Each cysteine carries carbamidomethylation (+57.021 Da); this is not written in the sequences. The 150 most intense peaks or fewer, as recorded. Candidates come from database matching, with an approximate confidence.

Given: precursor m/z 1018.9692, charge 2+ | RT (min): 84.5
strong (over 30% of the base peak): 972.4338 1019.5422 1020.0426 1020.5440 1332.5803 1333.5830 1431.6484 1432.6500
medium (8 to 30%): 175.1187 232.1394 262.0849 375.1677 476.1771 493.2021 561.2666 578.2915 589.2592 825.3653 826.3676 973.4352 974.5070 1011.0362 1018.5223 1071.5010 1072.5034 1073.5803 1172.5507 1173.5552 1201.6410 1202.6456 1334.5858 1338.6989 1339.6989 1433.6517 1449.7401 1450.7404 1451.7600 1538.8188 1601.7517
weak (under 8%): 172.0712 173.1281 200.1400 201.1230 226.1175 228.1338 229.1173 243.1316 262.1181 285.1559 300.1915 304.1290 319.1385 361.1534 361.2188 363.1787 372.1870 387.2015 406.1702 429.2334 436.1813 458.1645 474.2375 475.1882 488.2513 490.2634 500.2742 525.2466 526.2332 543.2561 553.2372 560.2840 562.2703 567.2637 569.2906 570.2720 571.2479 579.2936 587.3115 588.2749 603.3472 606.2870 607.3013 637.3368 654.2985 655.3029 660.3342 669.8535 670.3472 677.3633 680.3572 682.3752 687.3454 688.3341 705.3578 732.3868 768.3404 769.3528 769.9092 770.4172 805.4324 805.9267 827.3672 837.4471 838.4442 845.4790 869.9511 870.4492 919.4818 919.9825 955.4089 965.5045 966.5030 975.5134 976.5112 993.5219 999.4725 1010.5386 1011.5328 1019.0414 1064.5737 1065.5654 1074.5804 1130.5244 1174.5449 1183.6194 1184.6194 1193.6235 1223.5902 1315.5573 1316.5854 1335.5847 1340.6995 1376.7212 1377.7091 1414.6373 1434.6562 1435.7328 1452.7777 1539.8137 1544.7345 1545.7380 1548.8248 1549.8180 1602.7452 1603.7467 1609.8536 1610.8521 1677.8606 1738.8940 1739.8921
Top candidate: SSFNGIVCTVFGNSGFMGR
Confidence: 0.99
Mods: only the fixed ones; Precursor error: -0.3 ppm; Bonds covered: 14 of 18; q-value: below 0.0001; Source protein: NADH dehydrogenase [ubiquinone] 1 alpha subcomplex subunit 9, mitochondrial (100117594, A0A7M6W8F5); Location: 53-71; Stretches of unproven order: S1-N4, G15-F16
Assignments: {"175.12": "y1", "232.14": "y2", "363.18": "y3", "567.26": "y5", "654.30": "y6", "768.34": "y7", "825.37": "y8", "972.43": "y9", "1071.50": "y10", "1172.55": "y11", "1332.58": "y12", "1431.65": "y13", "1544.73": "y14", "1601.75": "y15", "436.18": "b4", "493.20": "b5", "606.29": "b6", "705.36": "b7", "955.41": "y9-NH3", "1315.56": "y12-NH3", "304.13": "b3-H2O", "475.19": "b5-H2O", "476.18": "b5-NH3", "588.27": "b6-H2O", "589.26": "b6-NH3", "687.35": "b7-H2O", "688.33": "b7-NH3", "578.29": "a6", "677.36": "a7", "172.07": "NG internal", "262.08": "CT internal", "262.12": "FN internal", "285.16": "NGI internal", "319.14": "FNG internal", "361.15": "VCT internal", "406.17": "SFNG internal", "474.24": "IVCT internal", "579.29": "a6 iso1", "655.30": "y6 iso1", "826.37": "y8 iso1", "827.37": "y8 iso2", "973.44": "y9 iso1", "1072.50": "y10 iso1", "1173.56": "y11 iso1", "1333.58": "y12 iso1", "1334.59": "y12 iso2", "1335.58": "y12 iso3", "1432.65": "y13 iso1", "1433.65": "y13 iso2", "1434.66": "y13 iso3", "1545.74": "y14 iso1", "1602.75": "y15 iso1", "1603.75": "y15 iso2"}
Probable co-eluting peptide: SLVEASLHQVEIEIESVR [z=2] - b2 201.12, b3 300.19, y3 361.22, b4 429.23, y4 490.26, y5 603.35, y6 732.39, b8 837.45, b9 965.50, y8 974.51, b10 1064.57, y9 1073.58, y10 1201.64, y11 1338.70, b13 1435.73, y13 1538.82, b14 1548.82, y14 1609.85, b15 1677.86, y15 1738.89

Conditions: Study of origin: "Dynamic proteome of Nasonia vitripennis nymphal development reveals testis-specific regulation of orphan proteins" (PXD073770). In terms of species, the sample is from Nasonia vitripennis. The proteins underwent trypsin digestion. Run on Q Exactive HF.